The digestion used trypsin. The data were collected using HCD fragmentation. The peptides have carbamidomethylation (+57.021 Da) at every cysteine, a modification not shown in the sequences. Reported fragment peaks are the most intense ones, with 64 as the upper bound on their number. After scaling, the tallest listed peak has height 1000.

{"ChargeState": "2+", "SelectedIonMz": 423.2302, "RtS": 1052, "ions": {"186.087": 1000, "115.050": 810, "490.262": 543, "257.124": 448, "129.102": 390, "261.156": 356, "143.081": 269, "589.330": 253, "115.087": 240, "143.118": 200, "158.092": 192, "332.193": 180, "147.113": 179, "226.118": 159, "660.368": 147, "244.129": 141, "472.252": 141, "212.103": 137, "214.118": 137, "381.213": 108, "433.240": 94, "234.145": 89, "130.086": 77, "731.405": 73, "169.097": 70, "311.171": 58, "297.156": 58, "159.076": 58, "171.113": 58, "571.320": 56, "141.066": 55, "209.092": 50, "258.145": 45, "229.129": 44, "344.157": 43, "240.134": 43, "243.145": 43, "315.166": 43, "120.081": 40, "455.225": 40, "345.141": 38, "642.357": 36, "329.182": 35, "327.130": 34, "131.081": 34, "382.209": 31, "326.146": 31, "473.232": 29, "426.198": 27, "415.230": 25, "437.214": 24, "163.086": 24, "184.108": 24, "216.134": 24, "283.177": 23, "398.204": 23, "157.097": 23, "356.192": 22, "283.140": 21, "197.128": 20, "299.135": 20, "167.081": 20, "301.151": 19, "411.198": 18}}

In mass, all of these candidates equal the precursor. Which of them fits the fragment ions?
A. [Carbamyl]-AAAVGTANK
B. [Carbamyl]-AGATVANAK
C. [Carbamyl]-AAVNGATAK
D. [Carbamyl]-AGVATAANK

The answer is [Carbamyl]-AAAVGTANK, option A.

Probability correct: 0.99
Fragment ions: 147.113 is y(1) +K, 261.156 is y(2) +N, 332.193 is y(3) +A, 433.240 is y(4) +T, 490.262 is y(5) +G, 589.330 is y(6) +V, 660.368 is y(7) +A, 731.405 is y(8) +A, 115.050 is b(1) +[Carbamyl]-A, 186.087 is b(2) +A, 257.124 is b(3) +A, 356.192 is b(4) +V, 129.102 is y(1)-H2O, 130.086 is y(1)-NH3, 243.145 is y(2)-H2O, 244.129 is y(2)-NH3, 315.166 is y(3)-NH3, 415.230 is y(4)-H2O, 472.252 is y(5)-H2O, 473.232 is y(5)-NH3, 571.320 is y(6)-H2O, 642.357 is y(7)-H2O, 158.092 is a(2), 229.129 is a(3), 115.087 is internal AA-CO, 131.081 is internal GT-CO, 141.066 is internal GT-H2O, 143.081 is internal AA, 143.118 is internal AV-CO, 157.097 is internal VG, 159.076 is internal GT, 171.113 is internal AV, 240.134 is internal VGT-H2O, 258.145 is internal VGT, 329.182 is internal AVGT, 344.157 is internal GTAN